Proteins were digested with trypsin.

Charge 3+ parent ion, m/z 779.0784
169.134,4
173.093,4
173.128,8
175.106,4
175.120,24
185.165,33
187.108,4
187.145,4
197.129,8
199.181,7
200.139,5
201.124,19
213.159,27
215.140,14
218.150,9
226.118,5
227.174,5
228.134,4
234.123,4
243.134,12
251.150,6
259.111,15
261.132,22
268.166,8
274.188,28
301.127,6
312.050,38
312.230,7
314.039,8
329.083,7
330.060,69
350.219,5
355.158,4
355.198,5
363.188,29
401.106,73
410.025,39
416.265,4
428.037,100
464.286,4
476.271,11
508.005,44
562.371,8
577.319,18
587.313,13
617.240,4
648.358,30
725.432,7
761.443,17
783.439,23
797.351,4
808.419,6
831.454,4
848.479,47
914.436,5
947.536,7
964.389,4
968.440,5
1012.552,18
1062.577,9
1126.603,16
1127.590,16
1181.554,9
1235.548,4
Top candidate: VLVIHYTADNFDVSLATLTDK, 0.99
Modified residues: none; Bonds covered: 14 of 20; Order not shown by the fragments: V1-L2, I4-H5, T7-D9, T19-K21
Ion assignments: 363.188 is y3; 476.271 is y4; 577.319 is y5; 648.358 is y6; 761.443 is y7; 848.479 is y8; 947.536 is y9; 1062.577 is y10; 213.159 is b2; 312.230 is b3; 562.371 is b5; 725.432 is b6; 1012.552 is b9; 1126.603 is b10; 173.093 is y3-H2O 2+; 831.454 is y8-NH3; 185.165 is a2; 350.219 is internal VIH